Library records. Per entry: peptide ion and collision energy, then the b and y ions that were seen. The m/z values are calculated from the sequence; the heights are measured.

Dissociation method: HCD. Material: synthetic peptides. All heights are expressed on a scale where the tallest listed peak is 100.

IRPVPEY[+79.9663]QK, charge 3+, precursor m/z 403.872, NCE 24
147.11(4) = y1
233.66(4) = b4++
270.19(10) = b2
275.17(3) = y2
282.19(11) = b5++
346.71(1) = b6++
367.25(6) = b3
372.65(90) = y5++
466.31(100) = b4
468.22(1) = b7++
518.20(29) = y3
548.76(5) = y8++
647.24(25) = y4
692.41(4) = b6
744.30(43) = y5

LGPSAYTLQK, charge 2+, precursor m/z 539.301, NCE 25
147.11(2) = y1
171.11(3) = b2
275.17(1) = y2
426.23(2) = b5
454.25(100) = y8++
482.76(15) = y9++
489.30(3) = y4
652.37(6) = y5
723.40(5) = y6
810.44(5) = y7
907.49(4) = y8
964.51(6) = y9

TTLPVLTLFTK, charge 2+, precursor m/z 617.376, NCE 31
203.10(77) = b2
316.19(3) = b3
395.23(3) = y3
411.26(19) = y7++
459.79(81) = y8++
508.31(3) = y4
516.33(16) = y9++
609.36(10) = y5
722.44(23) = y6
821.51(13) = y7
918.57(100) = y8
1031.65(10) = y9

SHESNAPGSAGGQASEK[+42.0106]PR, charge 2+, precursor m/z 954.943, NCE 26
225.10(21) = b2
272.17(8) = y2
354.14(21) = b3
441.17(4) = b4
442.28(6) = y3
555.22(15) = b5
626.25(74) = b6
642.32(8) = y13++
658.35(7) = y5
729.39(4) = y6
911.43(3) = y18++
938.40(8) = b10
971.49(18) = y9
1042.53(9) = y10
1129.56(2) = y11
1186.58(7) = y12
1283.63(100) = y13
1354.67(14) = y14
1468.71(8) = y15
1555.75(14) = y16
1637.71(8) = b17
1684.79(9) = y17

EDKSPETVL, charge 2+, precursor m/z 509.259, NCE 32
132.10(100) = y1
231.17(42) = y2
245.08(3) = b2
332.22(3) = y3
343.65(3) = b6++
373.17(15) = b3
394.18(7) = b7++
460.20(33) = b4
557.26(4) = b5
558.31(4) = y5
686.30(27) = b6
773.44(4) = y7
787.35(71) = b7
886.42(16) = b8
888.47(3) = y8

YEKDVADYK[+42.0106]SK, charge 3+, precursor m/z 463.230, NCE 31
147.11(8) = y1
234.14(46) = y2
268.62(4) = b4++
284.16(10) = y4++
293.11(16) = b2
318.16(2) = b5++
404.25(80) = y3
411.19(3) = b7++
421.21(11) = b3
536.24(38) = b4
548.29(15) = y9++
567.31(77) = y4
612.81(5) = y10++
635.30(33) = b5
682.34(100) = y5
706.34(8) = b6
753.38(38) = y6
821.37(9) = b7
852.45(9) = y7
967.47(16) = y8
984.43(1) = b8

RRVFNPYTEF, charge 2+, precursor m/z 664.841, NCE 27
166.09(10) = y1
295.13(4) = y2
313.21(4) = b2
385.72(10) = b6++
396.18(7) = y3
467.26(31) = b7++
517.78(25) = b8++
559.35(4) = b4
582.30(100) = b9++
673.39(16) = b5
933.51(5) = b7

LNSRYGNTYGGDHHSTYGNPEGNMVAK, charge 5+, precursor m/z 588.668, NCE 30
147.11(12) = y1
218.15(17) = y2
228.13(10) = b2
317.22(8) = y3
423.21(100) = y8++
448.26(6) = y4
453.73(8) = b8++
562.30(4) = y5
587.60(6) = b16+++
619.32(94) = y6
660.96(12) = b18+++
678.63(4) = y19+++
698.97(40) = b19+++
748.37(25) = y7
786.85(4) = b14++
805.40(12) = b7
830.37(6) = b15++
831.36(4) = b23+++
845.42(25) = y8
880.89(10) = b16++
906.44(13) = b8
990.93(17) = b18++

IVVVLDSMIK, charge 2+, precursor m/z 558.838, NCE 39
147.11(26) = y1
213.16(100) = b2
260.20(26) = y2
312.23(19) = b3
391.24(10) = y3
478.27(31) = y4
593.30(17) = y5
706.38(38) = y6
805.45(26) = y7
904.52(32) = y8
1003.59(5) = y9

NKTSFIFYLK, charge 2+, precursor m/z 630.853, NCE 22
147.11(13) = y1
243.15(74) = b2
260.20(11) = y2
344.19(26) = b3
423.26(9) = y3
431.22(5) = b4
501.26(3) = b8++
570.33(13) = y4
573.83(24) = y9++
578.29(5) = b5
683.41(8) = y5
691.38(7) = b6
830.48(8) = y6
838.45(5) = b7
917.51(33) = y7
1001.51(9) = b8
1018.56(100) = y8
1114.59(8) = b9

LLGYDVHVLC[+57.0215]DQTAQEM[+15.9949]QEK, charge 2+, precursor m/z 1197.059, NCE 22
227.18(5) = b2
404.21(11) = y3
551.25(21) = y4
562.29(11) = b5
661.36(16) = b6
680.29(16) = y5
798.41(42) = b7
808.35(21) = y6
866.89(32) = y14++
879.39(16) = y7
897.48(100) = b8
916.42(89) = y15++
973.93(16) = y16++
980.44(26) = y8
1010.57(47) = b9
1055.46(11) = y17++
1059.49(11) = b18++
1083.98(53) = y18++
1108.49(58) = y9
1124.01(37) = b19++
1170.60(21) = b10
1223.52(16) = y10
1285.62(63) = b11
1383.55(37) = y11
1413.68(16) = b12
1496.64(74) = y12
1514.73(16) = b13
1585.77(16) = b14
1595.70(16) = y13
1713.83(5) = b15
1732.76(26) = y14
1842.87(11) = b16

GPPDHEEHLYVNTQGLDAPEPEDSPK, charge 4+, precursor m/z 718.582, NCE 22
244.17(1) = y2
331.20(1) = y3
336.66(8) = y6++
449.71(69) = y8++
485.23(15) = y9++
497.23(3) = b13+++
539.91(5) = b14+++
542.74(3) = y10++
558.92(29) = b15+++
596.62(7) = b16+++
599.29(2) = y11++
627.80(1) = y12++
634.96(31) = b17+++
637.79(4) = b11++
658.64(20) = b18+++
672.32(21) = y6
694.82(10) = b12++
745.34(11) = b13++
801.36(7) = y7
809.37(34) = b14++
837.88(75) = b15++
894.42(15) = b16++
898.42(100) = y8
951.93(43) = b17++
969.45(11) = y9
987.45(60) = b18++
1084.48(26) = y10
1100.50(4) = b20++
1254.58(3) = y12